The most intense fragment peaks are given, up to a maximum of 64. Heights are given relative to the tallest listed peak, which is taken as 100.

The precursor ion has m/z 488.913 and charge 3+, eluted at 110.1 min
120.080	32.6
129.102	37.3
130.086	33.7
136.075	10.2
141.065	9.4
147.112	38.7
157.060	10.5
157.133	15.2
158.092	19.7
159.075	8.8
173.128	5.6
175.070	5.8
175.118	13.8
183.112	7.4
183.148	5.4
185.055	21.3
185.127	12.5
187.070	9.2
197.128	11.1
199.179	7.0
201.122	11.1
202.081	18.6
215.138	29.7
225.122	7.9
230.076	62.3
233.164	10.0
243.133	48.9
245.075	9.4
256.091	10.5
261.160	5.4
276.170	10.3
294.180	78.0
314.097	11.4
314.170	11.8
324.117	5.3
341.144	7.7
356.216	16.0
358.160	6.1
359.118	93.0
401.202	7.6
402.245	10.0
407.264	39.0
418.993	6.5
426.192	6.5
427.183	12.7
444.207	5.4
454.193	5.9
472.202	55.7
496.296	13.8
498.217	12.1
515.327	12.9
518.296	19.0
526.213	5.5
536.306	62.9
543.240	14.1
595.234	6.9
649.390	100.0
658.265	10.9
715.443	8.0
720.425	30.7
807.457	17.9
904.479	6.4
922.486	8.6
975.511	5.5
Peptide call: (cam)-GDELADSALEIFK (75%)
Observed mass: 1463.717 Da
Fragment assignments: 120.080 immonium F | 129.102 y1-H2O | 130.086 y1-NH3 | 141.065 internal SA-H2O | 147.112 y1 | 157.133 internal LA-CO | 159.075 internal SA | 185.127 internal LA | 187.070 internal AD | 202.081 a2 | 215.138 internal EL-CO | 225.122 internal EL-H2O | 230.076 b2 | 233.164 internal IF-CO | 243.133 internal EL | 245.075 internal DE | 261.160 internal IF | 276.170 y2-H2O | 294.180 y2 | 314.170 internal ELA | 356.216 internal LEI | 358.160 internal DEL | 359.118 b3 | 401.202 internal SALE | 407.264 y3 | 444.207 a4 | 454.193 b4-H2O | 472.202 b4 | 518.296 y4-H2O | 536.306 y4 | 543.240 b5 | 649.390 y5 | 658.265 b6 | 720.425 y6 | 807.457 y7 | 904.479 y8-H2O | 922.486 y8 | 975.511 y9-H2O

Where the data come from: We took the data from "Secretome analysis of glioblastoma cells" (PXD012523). Species sampled: Homo sapiens. Sample conditions: strain: LN308 glioblastoma cell line; material: conditioned medium (secretome); medium: serum-free DMEM; extract: ethanol-precipitated proteins, tryptic digest. The digesting enzyme was trypsin. These spectra were measured on Q Exactive.